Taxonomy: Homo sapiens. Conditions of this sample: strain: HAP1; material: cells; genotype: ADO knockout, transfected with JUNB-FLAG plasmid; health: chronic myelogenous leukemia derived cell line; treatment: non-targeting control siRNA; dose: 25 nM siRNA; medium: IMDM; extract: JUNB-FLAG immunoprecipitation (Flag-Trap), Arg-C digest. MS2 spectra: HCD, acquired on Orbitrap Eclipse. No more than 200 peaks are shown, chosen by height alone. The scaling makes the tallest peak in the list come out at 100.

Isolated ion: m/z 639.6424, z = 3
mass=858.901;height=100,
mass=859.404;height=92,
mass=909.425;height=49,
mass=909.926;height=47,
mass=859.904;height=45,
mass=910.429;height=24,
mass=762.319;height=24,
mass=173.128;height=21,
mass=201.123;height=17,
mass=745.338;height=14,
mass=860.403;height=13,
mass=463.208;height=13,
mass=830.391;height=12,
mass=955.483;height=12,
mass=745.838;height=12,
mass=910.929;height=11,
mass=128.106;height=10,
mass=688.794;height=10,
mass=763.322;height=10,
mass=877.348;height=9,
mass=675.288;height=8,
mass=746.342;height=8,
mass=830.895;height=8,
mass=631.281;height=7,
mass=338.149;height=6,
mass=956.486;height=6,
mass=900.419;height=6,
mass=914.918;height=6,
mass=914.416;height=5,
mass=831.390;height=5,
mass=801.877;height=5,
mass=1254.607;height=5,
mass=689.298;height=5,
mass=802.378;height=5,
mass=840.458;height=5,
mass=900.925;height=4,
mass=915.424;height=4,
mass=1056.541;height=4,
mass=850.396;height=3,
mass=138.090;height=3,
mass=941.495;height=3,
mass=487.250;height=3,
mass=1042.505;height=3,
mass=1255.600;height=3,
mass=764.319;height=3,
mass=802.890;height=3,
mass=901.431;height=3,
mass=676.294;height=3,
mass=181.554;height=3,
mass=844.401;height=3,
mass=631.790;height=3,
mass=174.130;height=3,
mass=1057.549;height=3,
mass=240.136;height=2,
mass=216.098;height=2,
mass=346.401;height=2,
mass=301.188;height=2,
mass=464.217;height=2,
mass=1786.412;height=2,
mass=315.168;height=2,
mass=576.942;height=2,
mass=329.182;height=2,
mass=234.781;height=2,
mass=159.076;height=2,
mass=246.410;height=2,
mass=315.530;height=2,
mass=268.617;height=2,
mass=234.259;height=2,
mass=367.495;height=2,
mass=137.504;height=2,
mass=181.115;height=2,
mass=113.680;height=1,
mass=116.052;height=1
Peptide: VTGGLLDRLDDSPDQC[Carbamidomethyl]R
Probability correct: 99%
Modifications: carbamidomethylation on C16 | Mass error: -0.2 ppm | Bonds covered: 11 of 16 | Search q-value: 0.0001 | Measured neutral mass: 1915.905 Da | Residues the ladder does not order: R8-D10, P13-D14, Q15-R17
Fragment ions: 858.901 [y15++] | 859.404 [y15++ 13C] | 909.425 [y16++] | 909.926 [y16++ 13C] | 859.904 [y15++ 13C2] | 910.429 [y16++ 13C2] | 762.319 [y6] | 173.128 [a2] | 201.123 [b2] | 745.338 [y12++] | 860.403 [y15++ 13C3] | 463.208 [y3] | 830.391 [y14++] | 745.838 [y12++ 13C] | 910.929 [y16++ 13C3] | 688.794 [y11++] | 763.322 [y6 13C] | 877.348 [y7] | 675.288 [y5] | 746.342 [y12++ 13C2] | 830.895 [y14++ 13C] | 631.281 [y10++] | 338.149 [y5++] | 900.419 [y16-H2O++] | 831.390 [y14++ 13C2] | 801.877 [y13++] | 689.298 [y11++ 13C] | 802.378 [y13++ 13C] | 900.925 [y16-H2O++ 13C] | 850.396 [y15-NH3++] | 764.319 [y6 13C2] | 901.431 [y16-H2O++ 13C2] | 676.294 [y5 13C] | 174.130 [a2 13C] | 240.136 [b3-H2O] | 216.098 [internal TGG] | 315.168 [b4] | 329.182 [internal TGGL] | 159.076 [internal TG]